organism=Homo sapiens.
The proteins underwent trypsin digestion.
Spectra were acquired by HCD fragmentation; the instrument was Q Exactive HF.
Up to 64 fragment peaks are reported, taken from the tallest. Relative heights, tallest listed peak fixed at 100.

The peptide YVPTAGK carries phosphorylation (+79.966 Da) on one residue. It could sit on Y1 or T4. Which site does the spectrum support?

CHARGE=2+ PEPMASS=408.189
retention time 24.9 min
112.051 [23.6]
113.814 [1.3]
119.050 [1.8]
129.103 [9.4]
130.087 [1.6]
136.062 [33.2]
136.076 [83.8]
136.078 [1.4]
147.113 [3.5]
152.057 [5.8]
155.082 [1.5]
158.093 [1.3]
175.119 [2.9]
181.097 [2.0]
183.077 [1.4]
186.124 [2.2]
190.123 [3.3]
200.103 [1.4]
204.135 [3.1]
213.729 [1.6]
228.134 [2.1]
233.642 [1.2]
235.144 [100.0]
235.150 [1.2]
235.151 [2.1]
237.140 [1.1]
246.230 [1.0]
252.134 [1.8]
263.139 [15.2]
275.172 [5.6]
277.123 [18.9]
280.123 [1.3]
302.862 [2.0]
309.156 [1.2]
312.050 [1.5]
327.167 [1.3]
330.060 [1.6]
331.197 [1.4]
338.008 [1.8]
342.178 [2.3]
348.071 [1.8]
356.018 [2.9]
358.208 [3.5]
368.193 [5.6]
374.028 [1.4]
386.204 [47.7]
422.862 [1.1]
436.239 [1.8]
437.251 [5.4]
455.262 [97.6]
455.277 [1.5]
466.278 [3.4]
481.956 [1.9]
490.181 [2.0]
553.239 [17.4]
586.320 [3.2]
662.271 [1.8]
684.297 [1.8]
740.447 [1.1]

Fits T4, not Y1: b(2)+ at 263.139, y(5)++ at 277.123 and y(5)+ at 553.239. The modified site is T4, giving YVPT(+79.97)AGK.

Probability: 99%
Peak assignments: y(1)-H2O+ (129.103); y(1)-NH3+ (130.087); Y immonium (136.076); y(1)+ (147.113); y(2)-H2O+ (186.124); y(2)+ (204.135); y(5)-H3PO4++ (228.134); a(2)+ (235.144); b(2)+ (263.139); y(3)+ (275.172); y(5)++ (277.123); b(3)-H2O+ (342.178); y(4)-H3PO4+ (358.208); y(5)-H3PO4+ (455.262); y(5)+ (553.239)